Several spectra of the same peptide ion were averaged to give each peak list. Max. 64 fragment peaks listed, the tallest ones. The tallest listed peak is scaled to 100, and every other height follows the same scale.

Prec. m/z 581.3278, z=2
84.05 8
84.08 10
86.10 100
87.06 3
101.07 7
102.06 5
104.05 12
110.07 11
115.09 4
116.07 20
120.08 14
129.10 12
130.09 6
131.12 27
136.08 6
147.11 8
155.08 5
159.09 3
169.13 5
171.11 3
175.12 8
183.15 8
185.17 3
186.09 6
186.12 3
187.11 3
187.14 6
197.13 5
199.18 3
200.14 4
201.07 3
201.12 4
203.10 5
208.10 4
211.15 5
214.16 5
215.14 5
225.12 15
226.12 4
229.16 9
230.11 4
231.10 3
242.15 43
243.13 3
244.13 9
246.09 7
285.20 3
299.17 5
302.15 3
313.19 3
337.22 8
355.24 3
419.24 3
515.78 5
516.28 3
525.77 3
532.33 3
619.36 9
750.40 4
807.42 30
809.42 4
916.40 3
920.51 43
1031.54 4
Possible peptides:
#1 LQLGMSLMIR | high
PTMs: none
Chemical formula: C50H92N14O13S2
Theoretical neutral mass: 1160.6410 Da
Bonds covered: 7 of 9
From protein: Adenine deaminase (ade, P31441)
Residues: 247-256
Protein's organism: Escherichia coli
Order not shown by the fragments: L1-Q2, M8-I9
Explained peaks:
  84.05 imm(Q-NH3)
  86.10 imm(L/I)
  101.07 imm(Q)
  104.05 imm(M)
  171.11 internal LG
  175.12 y1
  201.12 internal SL
  214.16 a2
  225.12 b2-NH3
  242.15 b2
  299.17 internal QLG
  302.15 internal LGM
  337.22 b3-H2O
  355.24 b3
  419.24 y3
  515.78 y9-H2O 2+
  516.28 y9-NH3 2+
  532.33 y4
  619.36 y5
  750.40 y6
  807.42 y7
  920.51 y8
  1031.54 y9-NH3

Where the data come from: Sample organism: Escherichia coli. Tandem mass spectra were obtained by HCD.